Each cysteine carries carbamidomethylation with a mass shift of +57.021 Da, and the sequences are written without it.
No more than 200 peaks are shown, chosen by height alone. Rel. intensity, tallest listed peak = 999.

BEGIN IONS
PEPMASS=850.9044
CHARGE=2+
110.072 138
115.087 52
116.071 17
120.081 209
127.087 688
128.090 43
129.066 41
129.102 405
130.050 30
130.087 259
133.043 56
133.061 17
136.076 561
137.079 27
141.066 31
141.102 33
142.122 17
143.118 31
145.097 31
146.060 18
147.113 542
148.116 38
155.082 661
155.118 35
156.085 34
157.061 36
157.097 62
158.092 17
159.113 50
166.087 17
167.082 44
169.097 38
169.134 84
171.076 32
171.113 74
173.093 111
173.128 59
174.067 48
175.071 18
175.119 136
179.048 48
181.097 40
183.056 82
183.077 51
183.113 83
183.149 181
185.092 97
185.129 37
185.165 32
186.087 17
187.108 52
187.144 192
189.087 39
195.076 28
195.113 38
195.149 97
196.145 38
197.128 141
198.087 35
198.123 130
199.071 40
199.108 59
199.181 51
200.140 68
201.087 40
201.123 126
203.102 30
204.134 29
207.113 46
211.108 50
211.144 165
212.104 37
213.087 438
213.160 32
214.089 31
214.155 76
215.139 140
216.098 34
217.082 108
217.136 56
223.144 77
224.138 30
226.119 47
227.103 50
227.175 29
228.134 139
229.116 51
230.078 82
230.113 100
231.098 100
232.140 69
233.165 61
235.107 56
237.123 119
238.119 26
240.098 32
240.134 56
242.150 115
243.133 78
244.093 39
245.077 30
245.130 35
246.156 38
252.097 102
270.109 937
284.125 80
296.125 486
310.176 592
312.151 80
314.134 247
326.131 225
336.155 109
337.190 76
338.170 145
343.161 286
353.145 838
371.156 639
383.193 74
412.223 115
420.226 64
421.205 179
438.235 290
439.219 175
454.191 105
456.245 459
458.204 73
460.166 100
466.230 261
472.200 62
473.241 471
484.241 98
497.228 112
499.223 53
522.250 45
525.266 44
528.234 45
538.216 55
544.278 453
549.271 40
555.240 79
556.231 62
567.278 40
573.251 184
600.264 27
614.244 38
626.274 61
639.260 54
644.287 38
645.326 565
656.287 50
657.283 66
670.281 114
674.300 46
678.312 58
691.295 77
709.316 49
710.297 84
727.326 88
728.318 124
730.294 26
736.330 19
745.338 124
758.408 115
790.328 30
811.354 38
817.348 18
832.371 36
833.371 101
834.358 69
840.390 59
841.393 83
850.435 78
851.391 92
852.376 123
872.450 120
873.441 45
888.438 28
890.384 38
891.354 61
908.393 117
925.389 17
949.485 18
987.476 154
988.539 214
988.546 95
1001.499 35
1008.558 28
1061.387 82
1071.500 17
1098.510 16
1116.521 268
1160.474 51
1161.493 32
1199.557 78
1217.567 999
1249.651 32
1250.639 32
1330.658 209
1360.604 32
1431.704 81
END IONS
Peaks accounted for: 1217.567 is y10 | 270.109 is b3 | 353.145 is b4-H2O | 127.087 is a2 | 155.082 is b2 | 371.156 is b4 | 310.176 is y2 | 645.326 is y5 | 136.076 is imm(Y) | 147.113 is y1 | 296.125 is internal-PDT-H2O | 473.241 is y3 | 456.245 is a5 | 544.278 is y4 | 213.087 is internal-PD | 129.102 is y1-H2O | 343.161 is a4 | 1116.521 is y9 | 466.230 is b5-H2O | 130.087 is y1-NH3 | 314.134 is internal-PDT | 1330.658 is y11 | 187.144 is internal-TI-CO | 987.476 is y8 | 197.128 is internal-TI-H2O | 215.139 is internal-TI | 228.134 is internal-NI | 872.450 is y7 | 758.408 is y6 | 173.093 is internal-TA | 336.155 is internal-TAY | 217.082 is internal-DT | 252.097 is b3-H2O | 231.098 is internal-TE | 460.166 is internal-TEDN | 484.241 is b5 | 185.092 is internal-PD-CO | 230.078 is internal-DN | 1431.704 is y12 | 1199.557 is y10-H2O | 200.140 is internal-NI-CO | 472.200 is internal-EDNI | 235.107 is internal-AY | 207.113 is internal-AY-CO | 128.090 is a2 13C | 567.278 is b6-H2O | 199.071 is internal-DT-H2O | 189.087 is internal-DT-CO | 148.116 is y1 13C | 811.354 is b8-H2O | 156.085 is b2 13C | 145.097 is internal-TA-CO | 214.089 is internal-PD 13C | 245.077 is internal-ED | 203.102 is internal-TE-CO | 137.079 is imm(Y) 13C | 925.389 is b9-H2O | 1098.510 is y9-H2O
Best match: GPDTITEDNITAYYK
Estimated probability: 99%
Mods: none
Elemental formula: C75H113N17O28
Theoretical neutral mass: 1699.7941 Da
Precursor mass error: +0.1 ppm
Cleavages seen: 13 of 14
Precursor neutral mass: 1699.794 Da

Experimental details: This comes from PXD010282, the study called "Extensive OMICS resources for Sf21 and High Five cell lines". The study's record names Spodoptera frugiperda and Trichoplusia ni. Sample conditions: strain: Sf21; material: cells; extract: tryptic peptides, high pH reversed-phase prefractionated; method: MaxQuant Andromeda peak list, HCD FTMS. Proteins were cut into peptides with trypsin. Peaks come from MaxQuant's processed lists, in which most multiply charged fragments are given as 1+.